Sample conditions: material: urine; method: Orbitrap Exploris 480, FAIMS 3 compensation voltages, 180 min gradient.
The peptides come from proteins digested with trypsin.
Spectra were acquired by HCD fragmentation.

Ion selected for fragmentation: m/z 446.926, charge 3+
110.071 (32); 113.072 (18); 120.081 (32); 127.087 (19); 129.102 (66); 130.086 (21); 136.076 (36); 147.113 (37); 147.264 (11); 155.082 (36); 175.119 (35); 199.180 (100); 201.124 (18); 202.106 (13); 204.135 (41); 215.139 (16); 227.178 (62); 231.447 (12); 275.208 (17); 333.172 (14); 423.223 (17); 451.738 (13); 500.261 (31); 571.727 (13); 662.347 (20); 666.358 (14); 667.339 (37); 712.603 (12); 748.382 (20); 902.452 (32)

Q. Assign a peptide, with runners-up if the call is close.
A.
1) LLLPGPSAADEKK [very strong, 99%]

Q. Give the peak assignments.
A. 199.180 a2, 129.102 y1-H2O, 227.178 b2, 147.113 y1, 155.082 int. PG, 902.452 y9, 500.261 y10 2+, 130.086 y1-NH3, 748.382 y7, 127.087 int. PG-CO, 423.223 y8 2+, 275.208 y2, 451.738 y9 2+

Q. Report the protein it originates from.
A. Peptidyl-prolyl cis-trans isomerase B (PPIB, P23284), residues 25 to 37.

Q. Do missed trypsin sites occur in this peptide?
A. Number missed: 1, directly after K12.

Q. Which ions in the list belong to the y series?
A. y1, y2, y7, y8, y9 and y10.

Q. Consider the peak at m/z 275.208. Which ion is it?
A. m/z 275.208 represents y2, namely the last 2 residues (KK), charge 1+.